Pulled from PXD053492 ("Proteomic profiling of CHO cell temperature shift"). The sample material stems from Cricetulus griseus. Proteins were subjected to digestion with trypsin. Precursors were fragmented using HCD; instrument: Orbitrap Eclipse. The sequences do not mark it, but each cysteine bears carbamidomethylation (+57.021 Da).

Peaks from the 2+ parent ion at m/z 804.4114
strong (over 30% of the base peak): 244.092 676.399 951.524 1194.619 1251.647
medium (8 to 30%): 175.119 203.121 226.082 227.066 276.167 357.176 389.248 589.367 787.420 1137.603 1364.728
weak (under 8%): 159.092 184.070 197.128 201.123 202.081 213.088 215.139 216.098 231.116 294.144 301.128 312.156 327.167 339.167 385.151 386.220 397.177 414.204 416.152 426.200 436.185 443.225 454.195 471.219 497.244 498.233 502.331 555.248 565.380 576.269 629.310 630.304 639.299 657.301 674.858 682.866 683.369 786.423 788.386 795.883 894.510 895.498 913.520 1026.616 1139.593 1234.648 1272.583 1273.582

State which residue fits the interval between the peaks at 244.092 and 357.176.
The two peaks differ by 113.084; this matches leucine or isoleucine (L/I), residue mass 113.084.

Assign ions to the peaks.
175.119 -> y1, 276.167 -> y2, 389.248 -> y3, 502.331 -> y4, 589.367 -> y5, 676.399 -> y6, 951.524 -> y8, 1137.603 -> y9, 1194.619 -> y10, 1251.647 -> y11, 1364.728 -> y12, 682.866 -> y12^2+, 244.092 -> b2, 357.176 -> b3, 471.219 -> b5, 657.301 -> b6, 787.420 -> y7-17, 226.082 -> b2-18, 227.066 -> b2-17, 339.167 -> b3-18, 397.177 -> b4-17, 454.195 -> b5-17, 216.098 -> a2, 443.225 -> a5, 197.128 -> internal-LT-18, 201.123 -> internal-SL, 215.139 -> internal-LT, 301.128 -> internal-GGW, 159.092 -> immonium W, 683.369 -> y12^2+ M+1

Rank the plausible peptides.
DQLGGWFQSSLLTR
Estimated confidence: 99%
Runners-up: n/a

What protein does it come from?
Isoleucine--tRNA ligase, mitochondrial (Iars2, A0A8C2MXZ6), residues 626 to 639; the same sequence is also encoded elsewhere (other genes: 1).